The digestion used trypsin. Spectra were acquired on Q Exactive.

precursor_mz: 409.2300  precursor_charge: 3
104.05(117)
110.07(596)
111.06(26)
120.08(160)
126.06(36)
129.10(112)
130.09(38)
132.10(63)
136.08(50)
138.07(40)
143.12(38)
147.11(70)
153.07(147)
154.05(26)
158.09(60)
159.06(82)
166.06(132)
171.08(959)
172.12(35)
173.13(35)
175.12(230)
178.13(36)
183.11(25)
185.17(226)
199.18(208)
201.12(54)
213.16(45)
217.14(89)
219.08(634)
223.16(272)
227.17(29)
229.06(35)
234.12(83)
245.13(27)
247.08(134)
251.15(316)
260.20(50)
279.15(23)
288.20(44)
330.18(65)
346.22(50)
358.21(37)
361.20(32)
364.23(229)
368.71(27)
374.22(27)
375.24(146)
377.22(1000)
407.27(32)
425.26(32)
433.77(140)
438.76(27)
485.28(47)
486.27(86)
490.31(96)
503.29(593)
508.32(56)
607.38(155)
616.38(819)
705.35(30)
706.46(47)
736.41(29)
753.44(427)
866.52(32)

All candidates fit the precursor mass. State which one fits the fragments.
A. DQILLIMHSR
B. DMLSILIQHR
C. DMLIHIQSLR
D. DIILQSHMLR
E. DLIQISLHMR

Candidate C: DMLIHIQSLR.

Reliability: 99%
Identified fragments:
| m/z | ion |
|---|---|
| 104.05 | imm M |
| 110.07 | imm H |
| 158.09 | y1-NH3 |
| 173.13 | int SL-CO |
| 175.12 | y1 |
| 183.11 | int SL-H2O |
| 199.18 | int LI-CO |
| 201.12 | int SL |
| 217.14 | int ML-CO |
| 219.08 | a2 |
| 223.16 | int IH-CO |
| 227.17 | int LI |
| 229.06 | b2-H2O |
| 245.13 | int ML |
| 247.08 | b2 |
| 251.15 | int IH |
| 288.20 | y2 |
| 358.21 | y3-NH3 |
| 364.23 | int LIH |
| 368.71 | y6-NH3++ |
| 375.24 | y3 |
| 377.22 | y6++ |
| 433.77 | y7++ |
| 485.28 | y4-H2O |
| 486.27 | y4-NH3 |
| 490.31 | y8++ |
| 503.29 | y4 |
| 616.38 | y5 |
| 736.41 | y6-NH3 |
| 753.44 | y6 |
| 866.52 | y7 |